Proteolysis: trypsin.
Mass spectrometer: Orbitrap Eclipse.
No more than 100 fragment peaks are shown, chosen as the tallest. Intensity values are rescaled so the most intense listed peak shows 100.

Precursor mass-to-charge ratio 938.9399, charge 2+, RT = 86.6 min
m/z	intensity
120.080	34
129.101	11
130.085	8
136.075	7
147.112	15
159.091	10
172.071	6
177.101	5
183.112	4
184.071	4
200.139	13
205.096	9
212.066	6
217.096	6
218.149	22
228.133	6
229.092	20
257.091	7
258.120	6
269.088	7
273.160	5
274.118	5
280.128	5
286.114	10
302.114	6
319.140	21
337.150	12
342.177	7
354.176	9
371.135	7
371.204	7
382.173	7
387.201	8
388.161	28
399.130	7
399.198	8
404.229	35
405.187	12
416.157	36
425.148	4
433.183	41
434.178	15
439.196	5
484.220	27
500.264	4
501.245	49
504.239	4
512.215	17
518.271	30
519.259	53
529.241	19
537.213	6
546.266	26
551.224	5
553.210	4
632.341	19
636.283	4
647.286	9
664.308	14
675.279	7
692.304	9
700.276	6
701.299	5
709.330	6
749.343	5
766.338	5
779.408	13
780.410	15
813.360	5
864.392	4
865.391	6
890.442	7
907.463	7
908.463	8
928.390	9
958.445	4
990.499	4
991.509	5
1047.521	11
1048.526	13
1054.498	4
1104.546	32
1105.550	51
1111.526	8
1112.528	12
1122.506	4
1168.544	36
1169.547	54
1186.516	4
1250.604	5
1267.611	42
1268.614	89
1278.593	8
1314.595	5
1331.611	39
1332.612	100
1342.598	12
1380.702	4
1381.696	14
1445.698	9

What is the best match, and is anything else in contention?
{"FGNNIYGGM[+15.9949]QFIDWAK": 0.99}

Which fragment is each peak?
F immonium 120.080
y1-H2O 129.101
y1-NH3 130.085
Y immonium 136.075
y1 147.112
W immonium 159.091
a2 177.101
y2-H2O 200.139
b2 205.096
y2 218.149
internal GNN 286.114
b3-NH3 302.114
b3 319.140
internal NNI 342.177
y3-NH3 387.201
internal GNNI 399.198
y3 404.229
a4 405.187
b4-NH3 416.157
internal YGGM[+15.9949] 425.148
b4 433.183
y4-H2O 501.245
a5 518.271
y4 519.259
b5-NH3 529.241
b5 546.266
y5 632.341
b6-NH3 692.304
b6 709.330
y6 779.408
y15(2+) 865.391
y7-NH3 890.442
y7 907.463
y7 isotope 908.463
y8-CH4SO 990.499
y8-CH4SO isotope 991.509
y9-CH4SO 1047.521
y9-CH4SO isotope 1048.526
y8 1054.498
y10-CH4SO 1104.546
y9 1111.526
y10 1168.544
y11-CH4SO 1267.611
y11-NH3 1314.595
y11 1331.611
y12-CH4SO 1380.702

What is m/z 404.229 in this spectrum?
m/z 404.229 is labelled y3, which refers to the last 3 residues (WAK), charge 1+.

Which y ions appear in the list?
y1, y2, y3, y4, y5, y6, y7, y8, y9, y10, y11 and y15.

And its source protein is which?
Retention in endoplasmic reticulum protein 1 (KIW84_057145, A0A9D5ANF8, Pisum sativum), residues 373 to 388.